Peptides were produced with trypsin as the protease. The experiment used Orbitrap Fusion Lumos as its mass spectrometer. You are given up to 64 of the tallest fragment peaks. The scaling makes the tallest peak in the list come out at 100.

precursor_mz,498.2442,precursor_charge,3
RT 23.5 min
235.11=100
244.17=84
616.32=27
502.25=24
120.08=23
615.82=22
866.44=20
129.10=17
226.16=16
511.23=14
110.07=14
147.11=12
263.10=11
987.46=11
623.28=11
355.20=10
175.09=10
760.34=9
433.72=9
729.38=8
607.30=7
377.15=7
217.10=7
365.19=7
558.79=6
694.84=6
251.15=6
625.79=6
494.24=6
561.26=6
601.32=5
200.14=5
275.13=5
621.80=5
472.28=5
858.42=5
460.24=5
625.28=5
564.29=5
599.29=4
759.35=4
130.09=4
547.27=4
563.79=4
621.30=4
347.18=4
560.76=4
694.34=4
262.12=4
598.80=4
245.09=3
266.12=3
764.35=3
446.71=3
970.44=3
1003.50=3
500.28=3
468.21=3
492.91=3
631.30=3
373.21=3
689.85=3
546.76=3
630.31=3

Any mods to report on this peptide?
No, none to report.

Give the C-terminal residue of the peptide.
Lysine, i.e. K.

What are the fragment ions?
  110.07 immonium H
  120.08 immonium F
  129.10 y1-18
  130.09 y1-17
  147.11 y1
  226.16 y2-18
  235.11 a2
  244.17 y2
  245.09 b2-18
  251.15 internal LH
  262.12 internal FN
  263.10 b2
  266.12 internal HQ
  275.13 internal HH
  355.20 y3-18
  365.19 y6^2+
  373.21 y3
  377.15 b3
  433.72 y7^2+
  446.71 b7^2+
  472.28 y4
  494.24 internal HQEV
  502.25 y8^2+
  511.23 b8^2+
  558.79 y9^2+
  560.76 b9^2+
  601.32 y5
  607.30 y10-17^2+
  615.82 y10^2+
  616.32 y10^2+ isotope
  625.28 b10^2+
  625.79 b10^2+ isotope
  729.38 y6
  764.35 b6
  866.44 y7
  1003.50 y8

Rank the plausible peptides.
1. DFNLHHQEVEPK | almost certain, 99%

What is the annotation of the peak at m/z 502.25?
The peak at m/z 502.25 belongs to y8^2+, i.e. the last 8 residues (HHQEVEPK), charge 2+.